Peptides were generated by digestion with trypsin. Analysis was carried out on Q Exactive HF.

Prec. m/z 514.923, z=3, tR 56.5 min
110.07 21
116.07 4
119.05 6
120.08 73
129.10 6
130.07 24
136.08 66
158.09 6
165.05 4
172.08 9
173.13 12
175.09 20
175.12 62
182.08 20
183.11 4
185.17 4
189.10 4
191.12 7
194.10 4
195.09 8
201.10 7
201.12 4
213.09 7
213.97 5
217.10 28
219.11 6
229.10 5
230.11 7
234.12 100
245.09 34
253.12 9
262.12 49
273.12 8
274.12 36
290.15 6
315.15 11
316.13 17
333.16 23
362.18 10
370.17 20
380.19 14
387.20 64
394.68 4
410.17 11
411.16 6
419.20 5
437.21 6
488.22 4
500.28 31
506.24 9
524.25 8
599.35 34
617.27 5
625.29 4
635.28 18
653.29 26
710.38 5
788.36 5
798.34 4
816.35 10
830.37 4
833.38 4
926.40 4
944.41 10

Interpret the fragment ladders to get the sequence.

The uncharged mass of the precursor at m/z 514.923 (3+) is 1541.747 Da.

The y-ion series, read from the C-terminus, with a start of 19.018 (water plus a proton):
y1 175.12: +156.10 = R
y2 290.15: +115.03 = D
y3 387.20: +97.05 = P
y4 500.28: +113.08 = L/I
y5 599.35: +99.07 = V
The whole peptide (MH+) lies 943.40 above the last y ion, matching a gap (residues unknown)

With a proton (1.007) as the starting point, the b ladder from the N-terminus reads:
b ion 380.19: +379.18 = a gap (residues unknown)
b ion 437.21: +57.02 = G
b ion 524.25: +87.04 = S
b ion 653.29: +129.04 = E
b ion 816.35: +163.06 = Y
b ion 944.41: +128.06 = Q

Sequence with mass gaps: <gap 379.18>GSEYQVLPDR. L stands for leucine or isoleucine, which have the same mass.

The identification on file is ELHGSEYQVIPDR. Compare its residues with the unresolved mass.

379.18 Da is ELH, whose residues add up to 379.186.
Peptide mass: 1541.747 Da (calculated).

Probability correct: 0.99
Fragment assignments: 110.07 (Imm-H), 136.08 (Imm-Y), 158.09 (y1-NH3), 175.12 (y1), 194.10 (y3++), 195.09 (HG internal), 213.09 (PD internal), 219.11 (b4++), 273.12 (y2-NH3), 290.15 (y2), 362.18 (b3-H2O), 370.17 (y3-NH3), 380.19 (b3), 387.20 (y3), 411.16 (HGSE internal), 419.20 (b4-H2O), 437.21 (b4), 500.28 (y4), 506.24 (b5-H2O), 524.25 (b5), 599.35 (y5), 625.29 (a6), 635.28 (b6-H2O), 653.29 (b6), 710.38 (y6-NH3), 788.36 (a7), 798.34 (b7-H2O), 816.35 (b7), 926.40 (b8-H2O), 944.41 (b8)